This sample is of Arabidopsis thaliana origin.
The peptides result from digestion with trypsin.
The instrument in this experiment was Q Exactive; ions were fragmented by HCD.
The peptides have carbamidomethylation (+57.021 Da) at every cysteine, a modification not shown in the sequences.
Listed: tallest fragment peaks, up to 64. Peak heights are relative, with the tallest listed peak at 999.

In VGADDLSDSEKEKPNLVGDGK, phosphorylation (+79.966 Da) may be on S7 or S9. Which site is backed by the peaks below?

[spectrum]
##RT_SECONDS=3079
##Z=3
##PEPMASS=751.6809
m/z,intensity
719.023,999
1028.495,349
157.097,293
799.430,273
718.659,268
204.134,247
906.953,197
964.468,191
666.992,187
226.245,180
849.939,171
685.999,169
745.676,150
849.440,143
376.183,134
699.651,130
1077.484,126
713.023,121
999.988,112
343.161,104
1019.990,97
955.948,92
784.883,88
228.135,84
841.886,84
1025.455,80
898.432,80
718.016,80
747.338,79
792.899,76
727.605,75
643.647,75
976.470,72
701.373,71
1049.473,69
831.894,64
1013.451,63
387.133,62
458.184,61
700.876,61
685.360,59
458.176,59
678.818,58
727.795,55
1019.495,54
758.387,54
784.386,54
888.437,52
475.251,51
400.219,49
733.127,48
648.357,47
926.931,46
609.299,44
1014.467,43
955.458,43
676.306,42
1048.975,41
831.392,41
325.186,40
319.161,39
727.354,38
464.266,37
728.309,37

On the basis of y13++ at 700.876 and y14++ at 758.387, the site that fits is S7, not S9. It sits on S7: VGADDLS(ph)DSEKEKPNLVGDGK.

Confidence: near certain, 98%
Peaks accounted for:
| m/z | ion |
|---|---|
| 157.097 | b2 |
| 204.134 | y2 |
| 228.135 | b3 |
| 319.161 | y3 |
| 325.186 | int PNL |
| 343.161 | b4 |
| 376.183 | y4 |
| 400.219 | y8++ |
| 458.184 | b5 |
| 464.266 | y9++ |
| 475.251 | y5 |
| 648.357 | y12-H2O++ |
| 678.818 | b13-H3PO4++ |
| 699.651 | y19+++ |
| 700.876 | y13++ |
| 701.373 | y13++ isotope |
| 718.659 | y20+++ |
| 719.023 | precursor-H3PO4+++ |
| 745.676 | precursor-H2O+++ |
| 758.387 | y14++ |
| 792.899 | y15-H3PO4++ |
| 799.430 | y8 |
| 841.886 | y15++ |
| 849.440 | y16-H3PO4++ |
| 849.939 | y16-H3PO4++ isotope |
| 898.432 | y16++ |
| 906.953 | y17-H3PO4++ |
| 955.948 | y17++ |
| 964.468 | y18-H3PO4++ |
| 976.470 | b19-H3PO4++ |
| 999.988 | y19-H3PO4++ |
| 1013.451 | y18++ |
| 1025.455 | b19++ |
| 1028.495 | y20-H3PO4++ |
| 1048.975 | y19++ |
| 1049.473 | y19++ isotope |
| 1077.484 | y20++ |